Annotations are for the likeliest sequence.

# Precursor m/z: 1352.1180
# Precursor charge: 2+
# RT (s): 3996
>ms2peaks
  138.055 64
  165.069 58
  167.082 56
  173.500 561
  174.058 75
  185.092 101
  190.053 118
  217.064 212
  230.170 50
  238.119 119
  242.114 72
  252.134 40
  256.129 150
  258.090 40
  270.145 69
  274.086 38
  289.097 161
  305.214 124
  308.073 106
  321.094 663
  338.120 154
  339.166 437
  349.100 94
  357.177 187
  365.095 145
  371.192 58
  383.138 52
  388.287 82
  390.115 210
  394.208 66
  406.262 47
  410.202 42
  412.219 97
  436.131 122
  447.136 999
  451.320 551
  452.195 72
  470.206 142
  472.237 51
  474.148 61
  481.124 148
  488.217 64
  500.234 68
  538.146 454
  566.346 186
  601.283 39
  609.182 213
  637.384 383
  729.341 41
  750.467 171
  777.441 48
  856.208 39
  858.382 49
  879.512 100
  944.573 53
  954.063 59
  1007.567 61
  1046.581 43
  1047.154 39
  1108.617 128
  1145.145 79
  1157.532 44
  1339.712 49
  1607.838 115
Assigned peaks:
* 451.320 = y1 +K[+304.2071]
* 566.346 = y2 +D
* 637.384 = y3 +A
* 750.467 = y4 +I
* 879.512 = y5 +E
* 1007.567 = y6 +Q
* 1108.617 = y7 +T
* 1607.838 = y12
* 190.053 = b1 +[+42.0106]-M[+15.9949]
* 321.094 = b2 +M
* 481.124 = b3 +C[+57.0215]
* 538.146 = b4 +G
* 609.182 = b5 +A
* 474.148 = b4-CH4SO
* 238.119 = int APS-H2O
* 252.134 = int PAT-H2O
* 256.129 = int APS
* 270.145 = int PAT
* 289.097 = int C[+57.0215]GA
* 349.100 = int MC[+57.0215]G
* 357.177 = int PSAT
* 371.192 = int QEI
* 472.237 = int TQEI
* 488.217 = int PSATM
* 500.234 = int PATTE
* 601.283 = int PATTET
* 305.214 = intact tag
Best candidate: [+42.0106]-M[+15.9949]MC[+57.0215]GAPSATMPATTETQEIADK[+304.2071] (fair, 65%) / [+42.0106]-MM[+15.9949]C[+57.0215]GAPSATMPATTETQEIADK[+304.2071] (speculative, 35%)
The site of the modification is ambiguous.
Protein: Cystatin-B (Cstb, P01041)
Taxon: Rattus norvegicus
Precursor neutral mass: 2702.221 Da

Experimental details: Sample source (organism): Rattus norvegicus. Proteolysis was carried out with trypsin. How were the spectra acquired? On Orbitrap Fusion, using HCD.